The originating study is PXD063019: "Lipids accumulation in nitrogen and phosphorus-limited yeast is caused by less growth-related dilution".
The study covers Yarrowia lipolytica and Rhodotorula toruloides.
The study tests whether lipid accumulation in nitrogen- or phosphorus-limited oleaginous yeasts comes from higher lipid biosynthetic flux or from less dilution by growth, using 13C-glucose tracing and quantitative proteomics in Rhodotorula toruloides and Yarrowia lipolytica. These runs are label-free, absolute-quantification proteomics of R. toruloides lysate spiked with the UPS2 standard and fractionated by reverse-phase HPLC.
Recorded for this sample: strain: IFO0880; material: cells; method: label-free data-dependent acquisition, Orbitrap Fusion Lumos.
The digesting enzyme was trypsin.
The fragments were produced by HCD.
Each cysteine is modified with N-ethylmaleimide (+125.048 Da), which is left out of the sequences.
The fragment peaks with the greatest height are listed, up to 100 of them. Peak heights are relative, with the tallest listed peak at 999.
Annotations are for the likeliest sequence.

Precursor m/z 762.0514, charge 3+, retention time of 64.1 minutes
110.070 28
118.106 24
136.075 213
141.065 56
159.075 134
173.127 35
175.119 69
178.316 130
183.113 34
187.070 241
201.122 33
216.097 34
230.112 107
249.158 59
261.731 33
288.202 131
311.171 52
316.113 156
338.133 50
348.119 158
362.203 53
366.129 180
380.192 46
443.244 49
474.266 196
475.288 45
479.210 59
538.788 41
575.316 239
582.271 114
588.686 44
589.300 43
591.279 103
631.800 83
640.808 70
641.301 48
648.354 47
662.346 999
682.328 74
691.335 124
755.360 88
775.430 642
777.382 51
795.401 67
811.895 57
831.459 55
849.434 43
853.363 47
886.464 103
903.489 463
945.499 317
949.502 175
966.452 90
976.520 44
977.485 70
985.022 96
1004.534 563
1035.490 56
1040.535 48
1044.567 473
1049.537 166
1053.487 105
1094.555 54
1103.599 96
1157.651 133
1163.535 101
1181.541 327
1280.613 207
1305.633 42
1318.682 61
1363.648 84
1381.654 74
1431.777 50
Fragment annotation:
mz,ion
110.07,immonium H
159.08,a2
173.13,internal SI-CO
175.12,y1
183.11,internal SI-H2O
187.07,b2
201.12,internal SI
216.10,internal SQ
230.11,internal TQ
288.20,y2
316.11,b3
380.19,internal IEH
443.24,y8-H2O++
474.27,y4
575.32,y5
582.27,b11-H2O++
591.28,b11++
631.80,b12-H2O++
640.81,b12++
662.35,y6
682.33,b13-H2O++
691.34,b13++
755.36,b14++
775.43,y7
811.90,b15++
849.43,y15++
853.36,b8
886.46,y8-NH3
903.49,y8
949.50,y17++
966.45,b9
985.02,y18++
1004.53,y9
1040.54,y19-H2O++
1049.54,y19++
1053.49,b10
1103.60,y10
1163.54,b11-H2O
1181.54,b11
1280.61,b12
1318.68,y12
1363.65,b13-H2O
1381.65,b13
1431.78,y13
Rank 1: GEEASIEHLSQVTQLSTGEIR
Confidence: 99%
Elemental formula: C95H158N28O37
Monoisotopic mass: 2283.1343 Da
Share of listed intensity explained: 72%
Stretches of unproven order: G1-E2, S5-I6, E7-H8, G18-E19